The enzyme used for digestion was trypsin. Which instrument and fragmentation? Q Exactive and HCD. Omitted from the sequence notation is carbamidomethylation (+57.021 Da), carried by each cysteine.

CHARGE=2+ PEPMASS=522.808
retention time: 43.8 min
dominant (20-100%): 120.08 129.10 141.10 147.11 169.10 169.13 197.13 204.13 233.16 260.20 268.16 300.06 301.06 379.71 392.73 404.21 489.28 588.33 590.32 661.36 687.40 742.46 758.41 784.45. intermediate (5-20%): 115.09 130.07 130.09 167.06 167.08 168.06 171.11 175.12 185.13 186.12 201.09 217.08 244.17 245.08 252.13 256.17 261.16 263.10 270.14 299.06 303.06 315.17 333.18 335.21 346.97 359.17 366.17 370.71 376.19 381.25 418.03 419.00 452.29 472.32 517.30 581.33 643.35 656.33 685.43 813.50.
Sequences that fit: {"LFPVALAEGK": 0.99}
Mods: none
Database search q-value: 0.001
Measured neutral mass: 1043.601 Da
Interpreted peaks: 147.11 -> y1, 204.13 -> y2, 333.18 -> y3, 404.21 -> y4, 517.30 -> y5, 588.33 -> y6, 687.40 -> y7, 784.45 -> y8, 392.73 -> y8++, 261.16 -> b2, 129.10 -> y1-H2O, 130.09 -> y1-NH3, 186.12 -> y2-H2O, 315.17 -> y3-H2O, 233.16 -> a2, 256.17 -> int ALA, 268.16 -> int PVA, 381.25 -> int PVAL, 452.29 -> int PVALA, 581.33 -> int PVALAE, 120.08 -> imm F